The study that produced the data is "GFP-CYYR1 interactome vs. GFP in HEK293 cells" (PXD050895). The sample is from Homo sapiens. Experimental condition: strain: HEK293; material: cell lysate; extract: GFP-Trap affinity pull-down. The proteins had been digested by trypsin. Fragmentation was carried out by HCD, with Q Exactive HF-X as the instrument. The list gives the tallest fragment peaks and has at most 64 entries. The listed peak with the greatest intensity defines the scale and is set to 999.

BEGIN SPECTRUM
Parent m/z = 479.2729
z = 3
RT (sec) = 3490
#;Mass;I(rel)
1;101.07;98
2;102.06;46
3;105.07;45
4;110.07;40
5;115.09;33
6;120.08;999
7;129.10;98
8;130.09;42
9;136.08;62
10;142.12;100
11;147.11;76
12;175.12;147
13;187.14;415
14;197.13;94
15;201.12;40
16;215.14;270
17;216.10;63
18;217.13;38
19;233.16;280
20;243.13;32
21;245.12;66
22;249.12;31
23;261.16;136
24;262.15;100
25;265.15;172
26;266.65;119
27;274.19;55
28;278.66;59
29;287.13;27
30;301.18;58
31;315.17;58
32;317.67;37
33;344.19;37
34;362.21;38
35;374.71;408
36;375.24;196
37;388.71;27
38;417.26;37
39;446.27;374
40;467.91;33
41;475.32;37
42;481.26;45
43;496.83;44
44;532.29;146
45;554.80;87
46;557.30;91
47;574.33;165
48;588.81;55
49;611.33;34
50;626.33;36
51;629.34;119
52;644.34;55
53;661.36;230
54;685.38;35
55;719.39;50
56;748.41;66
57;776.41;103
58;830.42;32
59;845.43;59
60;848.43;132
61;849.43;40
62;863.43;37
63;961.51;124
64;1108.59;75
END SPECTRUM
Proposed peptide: ITLFLEEDKSLK (99%)
Molecular formula: C66H110N14O21
Cleavages seen: 8 of 11
Protein match: Anillin (ANLN, Q9NQW6)
Protein positions: 522-533
Order not fixed by the main ion series: I1-T2, E7-D8, K9-S10
Matched peaks: imm(F) 120.08, a2 187.14, b2 215.14, y7 848.43, y8 961.51, y1-18 129.10, b2-18 197.13, y9^2+ 554.80, y1 147.11, y9 1108.59, b10^2+ 588.81, y6 719.39, imm(E) 102.06, y8^2+ 481.26, y1-17 130.09, internal-TLF 362.21, y4 475.32, internal-TLF-18 344.19, y10^2+ 611.33, y7-18 830.42
Looks chimeric with: FLRDPFSQALSR (3+), giving y1 175.12, b2 261.16, y2 262.15, b3 417.26, y4 446.27, b4 532.29, y5 574.33, b5 629.34, y6 661.36, b6 776.41